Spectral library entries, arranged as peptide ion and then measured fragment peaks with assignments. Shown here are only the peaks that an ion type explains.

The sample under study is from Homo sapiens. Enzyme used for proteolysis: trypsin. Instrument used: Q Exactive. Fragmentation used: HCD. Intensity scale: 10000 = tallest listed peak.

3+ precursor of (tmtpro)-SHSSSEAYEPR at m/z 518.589
mz 102.055 | rel_int 664 | annotation imm. E
mz 110.072 | rel_int 9023 | annotation imm. H
mz 112.087 | rel_int 437 | annotation imm. R-NH3
mz 136.076 | rel_int 2595 | annotation imm. Y
mz 147.076 | rel_int 352 | annotation internal SS-CO
mz 157.061 | rel_int 701 | annotation internal SS-H2O
mz 158.092 | rel_int 822 | annotation y1-NH3
mz 175.071 | rel_int 327 | annotation internal SS
mz 175.119 | rel_int 2576 | annotation y1
mz 217.082 | rel_int 620 | annotation internal SE
mz 225.098 | rel_int 603 | annotation internal HS
mz 255.145 | rel_int 3599 | annotation y2-NH3
mz 265.156 | rel_int 3679 | annotation b2^2
mz 272.172 | rel_int 10000 | annotation y2
mz 288.119 | rel_int 792 | annotation internal SEA
mz 299.667 | rel_int 1932 | annotation b3-H2O^2
mz 305.214 | rel_int 1011 | annotation cleaved tag
mz 308.672 | rel_int 1870 | annotation b3^2
mz 343.183 | rel_int 1598 | annotation b4-H2O^2
mz 352.188 | rel_int 537 | annotation b4^2
mz 364.251 | rel_int 903 | annotation a1
mz 386.699 | rel_int 1018 | annotation b5-H2O^2
mz 392.246 | rel_int 6626 | annotation b1
mz 395.704 | rel_int 333 | annotation b5^2
mz 401.215 | rel_int 393 | annotation y3
mz 451.220 | rel_int 836 | annotation b6-H2O^2
mz 460.225 | rel_int 602 | annotation b6^2
mz 495.745 | rel_int 480 | annotation b7^2
mz 501.310 | rel_int 1039 | annotation a2
mz 511.295 | rel_int 424 | annotation b2-H2O
mz 529.305 | rel_int 1606 | annotation b2
mz 564.278 | rel_int 1399 | annotation y4
mz 616.336 | rel_int 385 | annotation b3
mz 635.315 | rel_int 3059 | annotation y5
mz 746.348 | rel_int 408 | annotation y6-H2O
mz 764.358 | rel_int 1368 | annotation y6
mz 851.389 | rel_int 1909 | annotation y7
mz 938.421 | rel_int 1847 | annotation y8
mz 1025.453 | rel_int 1456 | annotation y9
Reliability: very high

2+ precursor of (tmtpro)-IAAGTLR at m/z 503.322
mz 112.087 | rel_int 1318 | annotation imm. R-NH3
mz 158.092 | rel_int 2247 | annotation y1-NH3
mz 175.119 | rel_int 10000 | annotation y1
mz 230.114 | rel_int 639 | annotation internal AGT
mz 271.176 | rel_int 1784 | annotation y2-NH3
mz 288.203 | rel_int 988 | annotation y2
mz 301.150 | rel_int 750 | annotation internal AAGT
mz 305.214 | rel_int 2124 | annotation cleaved tag
mz 372.221 | rel_int 504 | annotation y3-NH3
mz 390.303 | rel_int 1465 | annotation a1
mz 418.298 | rel_int 2713 | annotation b1
mz 429.245 | rel_int 871 | annotation y4-NH3
mz 446.273 | rel_int 627 | annotation y4
mz 489.336 | rel_int 1931 | annotation b2
mz 500.283 | rel_int 638 | annotation y5-NH3
mz 517.310 | rel_int 647 | annotation y5
mz 560.373 | rel_int 1574 | annotation b3
mz 571.320 | rel_int 939 | annotation y6-NH3
mz 588.347 | rel_int 1781 | annotation y6
mz 617.395 | rel_int 2397 | annotation b4
mz 690.448 | rel_int 657 | annotation a5
mz 700.431 | rel_int 838 | annotation b5-H2O
mz 718.443 | rel_int 1954 | annotation b5
Reliability: very high

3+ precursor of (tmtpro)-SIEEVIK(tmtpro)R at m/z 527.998
mz 102.055 | rel_int 2232 | annotation imm. E
mz 112.087 | rel_int 1340 | annotation imm. R-NH3
mz 158.092 | rel_int 1475 | annotation y1-NH3
mz 175.119 | rel_int 10000 | annotation y1
mz 305.214 | rel_int 2857 | annotation cleaved tag
mz 372.176 | rel_int 852 | annotation internal IEE
mz 392.246 | rel_int 3499 | annotation b1
mz 410.290 | rel_int 2280 | annotation y4^2
mz 474.811 | rel_int 1320 | annotation y5^2
mz 477.335 | rel_int 691 | annotation a2
mz 505.330 | rel_int 2905 | annotation b2
mz 590.394 | rel_int 2391 | annotation y2-NH3
mz 634.372 | rel_int 4191 | annotation b3
mz 703.478 | rel_int 1164 | annotation y3-NH3
mz 735.419 | rel_int 1071 | annotation a4
mz 763.415 | rel_int 6688 | annotation b4
mz 862.483 | rel_int 3028 | annotation b5
mz 948.618 | rel_int 874 | annotation y5
mz 975.568 | rel_int 1034 | annotation b6
mz 1077.658 | rel_int 1543 | annotation y6
Reliability: very high

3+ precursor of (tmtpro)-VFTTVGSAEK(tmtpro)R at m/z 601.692
mz 112.087 | rel_int 1891 | annotation imm. R-NH3
mz 120.081 | rel_int 4996 | annotation imm. F
mz 158.092 | rel_int 1863 | annotation y1-NH3
mz 175.119 | rel_int 8600 | annotation y1
mz 304.213 | rel_int 3172 | annotation y2^2
mz 305.214 | rel_int 6639 | annotation cleaved tag
mz 376.288 | rel_int 5165 | annotation a1
mz 404.283 | rel_int 10000 | annotation b1
mz 551.351 | rel_int 3447 | annotation b2
mz 590.393 | rel_int 1368 | annotation y2-NH3
mz 607.420 | rel_int 2687 | annotation y2
mz 634.389 | rel_int 1198 | annotation b3-H2O
mz 652.398 | rel_int 2842 | annotation b3
mz 700.397 | rel_int 2478 | annotation y10^2
mz 735.436 | rel_int 1849 | annotation b4-H2O
mz 753.446 | rel_int 3282 | annotation b4
mz 894.541 | rel_int 1122 | annotation y5
mz 934.532 | rel_int 1441 | annotation y6-NH3
mz 951.555 | rel_int 5539 | annotation y6
mz 996.561 | rel_int 1123 | annotation b7
mz 1050.623 | rel_int 3041 | annotation y7
mz 1151.670 | rel_int 3119 | annotation y8
mz 1252.720 | rel_int 3815 | annotation y9
mz 1399.787 | rel_int 5741 | annotation y10
Reliability: very high